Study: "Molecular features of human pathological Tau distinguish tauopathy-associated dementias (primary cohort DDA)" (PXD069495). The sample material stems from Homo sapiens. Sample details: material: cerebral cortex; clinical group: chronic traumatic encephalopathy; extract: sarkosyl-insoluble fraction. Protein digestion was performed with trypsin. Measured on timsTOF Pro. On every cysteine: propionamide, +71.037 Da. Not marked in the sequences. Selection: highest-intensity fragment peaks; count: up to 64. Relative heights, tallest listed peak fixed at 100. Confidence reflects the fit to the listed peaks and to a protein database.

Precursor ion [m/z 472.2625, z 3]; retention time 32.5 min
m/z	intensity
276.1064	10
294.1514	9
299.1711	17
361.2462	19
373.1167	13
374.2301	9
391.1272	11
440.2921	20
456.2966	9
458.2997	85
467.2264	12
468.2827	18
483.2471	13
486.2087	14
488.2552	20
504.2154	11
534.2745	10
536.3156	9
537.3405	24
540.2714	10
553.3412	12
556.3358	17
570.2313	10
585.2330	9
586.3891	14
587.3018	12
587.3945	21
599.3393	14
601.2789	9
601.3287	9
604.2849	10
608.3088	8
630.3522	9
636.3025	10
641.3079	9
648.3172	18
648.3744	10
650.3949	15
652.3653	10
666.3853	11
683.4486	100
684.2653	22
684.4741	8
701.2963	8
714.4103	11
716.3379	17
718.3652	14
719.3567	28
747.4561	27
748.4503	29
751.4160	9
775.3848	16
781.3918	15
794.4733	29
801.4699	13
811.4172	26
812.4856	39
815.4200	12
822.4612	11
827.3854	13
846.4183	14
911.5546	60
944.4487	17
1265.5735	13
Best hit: CESIVEPKPTLK (prob. 99%)
Elemental formula: C62H107N15O20S
Calculated monoisotopic mass: 1413.7538 Da
Precursor error: +8.4 ppm
Intensity explained: 41%
Protein: P2X purinoceptor 7 (P2RX7, Q99572)
Organism: Homo sapiens
Residues whose order the peaks leave open: C1-E2, T10-K12
What each peak is: a2 at 276.1064, y3 at 361.2462, b3-H2O at 373.1167, b3 at 391.1272, y4-H2O at 440.2921, y4 at 458.2997, b4-H2O at 486.2087, b4 at 504.2154, int. PKPTL at 537.3405, y10²⁺ at 556.3358, y5 at 586.3891, y6 at 683.4486, y7-H2O at 794.4733, y7 at 812.4856, y8 at 911.5546